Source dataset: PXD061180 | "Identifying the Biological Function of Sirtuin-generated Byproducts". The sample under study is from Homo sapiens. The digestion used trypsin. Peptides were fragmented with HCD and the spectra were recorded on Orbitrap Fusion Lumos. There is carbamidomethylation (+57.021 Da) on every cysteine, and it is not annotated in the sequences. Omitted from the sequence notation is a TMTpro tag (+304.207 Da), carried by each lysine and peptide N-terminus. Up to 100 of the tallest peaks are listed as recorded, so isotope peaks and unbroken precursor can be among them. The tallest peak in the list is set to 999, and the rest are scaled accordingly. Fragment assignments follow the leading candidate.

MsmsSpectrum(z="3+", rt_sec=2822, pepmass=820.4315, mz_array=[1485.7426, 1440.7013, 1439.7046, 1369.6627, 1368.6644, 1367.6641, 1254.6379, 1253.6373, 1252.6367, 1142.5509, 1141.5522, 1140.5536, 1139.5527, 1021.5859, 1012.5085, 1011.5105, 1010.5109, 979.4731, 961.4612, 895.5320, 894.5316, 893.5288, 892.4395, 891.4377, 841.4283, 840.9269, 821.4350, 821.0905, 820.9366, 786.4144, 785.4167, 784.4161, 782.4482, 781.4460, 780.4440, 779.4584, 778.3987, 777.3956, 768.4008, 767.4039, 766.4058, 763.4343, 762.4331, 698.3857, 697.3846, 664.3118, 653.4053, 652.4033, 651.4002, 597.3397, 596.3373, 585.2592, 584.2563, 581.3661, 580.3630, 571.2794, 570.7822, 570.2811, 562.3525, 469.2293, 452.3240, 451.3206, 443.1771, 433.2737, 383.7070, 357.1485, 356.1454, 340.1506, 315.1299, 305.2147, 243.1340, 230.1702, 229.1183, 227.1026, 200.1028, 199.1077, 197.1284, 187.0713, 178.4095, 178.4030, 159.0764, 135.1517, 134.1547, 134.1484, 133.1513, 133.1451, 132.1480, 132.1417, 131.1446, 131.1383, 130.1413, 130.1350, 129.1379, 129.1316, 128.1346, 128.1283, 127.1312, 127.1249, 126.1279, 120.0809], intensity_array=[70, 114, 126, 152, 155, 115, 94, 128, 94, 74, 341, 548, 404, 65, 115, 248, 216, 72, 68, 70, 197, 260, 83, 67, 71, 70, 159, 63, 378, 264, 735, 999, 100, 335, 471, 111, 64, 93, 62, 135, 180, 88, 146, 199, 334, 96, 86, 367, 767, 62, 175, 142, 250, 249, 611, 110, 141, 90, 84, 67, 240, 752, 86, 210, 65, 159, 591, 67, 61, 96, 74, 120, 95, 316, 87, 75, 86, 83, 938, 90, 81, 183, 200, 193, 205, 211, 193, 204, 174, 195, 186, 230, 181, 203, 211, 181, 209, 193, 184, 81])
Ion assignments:
- reporter, 126.13
- reporter, 127.12
- reporter, 127.13
- reporter, 128.13
- reporter, 128.13
- reporter, 129.13
- reporter, 129.14
- reporter, 130.14
- reporter, 130.14
- reporter, 131.14
- reporter, 131.14
- reporter, 132.14
- reporter, 132.15
- reporter, 133.15
- reporter, 133.15
- reporter, 134.15
- reporter, 134.15
- reporter, 135.15
- int DA-CO, 159.08
- int DA, 187.07
- int PE-CO, 199.11
- int QA, 200.10
- int PE, 227.10
- int ID, 229.12
- int EI, 243.13
- whole tag, 305.21
- int PEE, 356.15
- int PEE isotope, 357.15
- b1+, 433.27
- int SPEE, 443.18
- y1+, 451.32
- y1+ isotope, 452.32
- int PEEI, 469.23
- y2-H2O+, 562.35
- y2+, 580.36
- y2+ isotope, 581.37
- int PEEID, 584.26
- int PEEID isotope, 585.26
- b2+, 596.34
- b2+ isotope, 597.34
- y3+, 651.40
- y3+ isotope, 652.40
- y3+ 2nd isotope, 653.41
- b3+, 697.38
- b3+ isotope, 698.39
- y4-NH3+, 762.43
- y4-NH3+ isotope, 763.43
- b4-H2O+, 766.41
- b4-H2O+ isotope, 767.40
- b4-H2O+ 2nd isotope, 768.40
- y4+, 779.46
- b4+, 784.42
- b4+ isotope, 785.42
- b4+ 2nd isotope, 786.41
- b6+, 1010.51
- b6+ isotope, 1011.51
- b6+ 2nd isotope, 1012.51
- y6+, 1021.59
- b7+, 1139.55
- b7+ isotope, 1140.55
- b7+ 2nd isotope, 1141.55
- b7+ 3rd isotope, 1142.55
- b8+, 1252.64
- b8+ isotope, 1253.64
- b8+ 2nd isotope, 1254.64
- b9+, 1367.66
- b9+ isotope, 1368.66
- b9+ 2nd isotope, 1369.66
Candidate: QYTSPEEIDAQ[+0.9840]LQAEK
Probability: 70%
Other candidates: QYTSPEEIDAQLQ[+0.9840]AEK, probability 25%
Protein match: 28 kDa heat- and acid-stable phosphoprotein (PDAP1, Q13442) | Neutral mass: 2458.273 Da